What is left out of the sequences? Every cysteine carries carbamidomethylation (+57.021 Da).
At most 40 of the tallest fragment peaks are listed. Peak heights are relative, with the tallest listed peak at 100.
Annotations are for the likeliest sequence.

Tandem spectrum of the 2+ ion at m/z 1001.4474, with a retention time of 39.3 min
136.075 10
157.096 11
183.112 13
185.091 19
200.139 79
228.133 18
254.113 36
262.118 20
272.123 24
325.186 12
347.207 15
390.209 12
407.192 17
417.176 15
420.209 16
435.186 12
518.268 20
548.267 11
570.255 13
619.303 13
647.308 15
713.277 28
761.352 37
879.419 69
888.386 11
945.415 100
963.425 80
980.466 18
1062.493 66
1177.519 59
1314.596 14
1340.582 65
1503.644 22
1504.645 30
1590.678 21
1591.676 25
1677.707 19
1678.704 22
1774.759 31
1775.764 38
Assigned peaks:
- 390.209: y3 +NTR
- 518.268: y4 +Q
- 647.308: y5 +E
- 761.352: y6 +N
- 963.425: y7 +W(ox)
- 1062.493: y8 +V
- 1177.519: y9 +D
- 1340.582: y10 +Y
- 1503.644: y11 +Y
- 1590.678: y12 +S
- 1677.707: y13 +S
- 1774.759: y14 +P
- 228.133: b2 +NL
- 325.186: b3 +P
- 945.415: y7-H2O
- 200.139: a2
- 157.096: internal PS-CO
- 185.091: internal PS
- 254.113: internal PSS-H2O
- 272.123: internal PSS
- 417.176: internal DVW(ox)
- 435.186: internal PSSY
- 713.277: internal PSSYYD
- 136.075: immonium Y
- 1504.645: y11 13C
- 1591.676: y12 13C
- 1678.704: y13 13C
- 1775.764: y14 13C
Putative peptide: NLPSSYYDVW(ox)NEQNTR
Probability: 90%
Also possible: none
Modified residues: oxidation on W10 | Chemical formula: C87H124N24O31 | Theoretical neutral mass: 2000.8864 Da | Share of listed intensity explained: 80% | Bonds covered: 12 of 15 | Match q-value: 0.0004 | Order not shown by the fragments: N1-L2, N14-R16

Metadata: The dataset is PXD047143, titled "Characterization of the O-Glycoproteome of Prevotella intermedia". This sample is of Prevotella intermedia ATCC 25611 = DSM 20706 origin. Recorded for this sample: strain: ATCC 25611. Digestion was done with trypsin. Instrument: Orbitrap Fusion Lumos.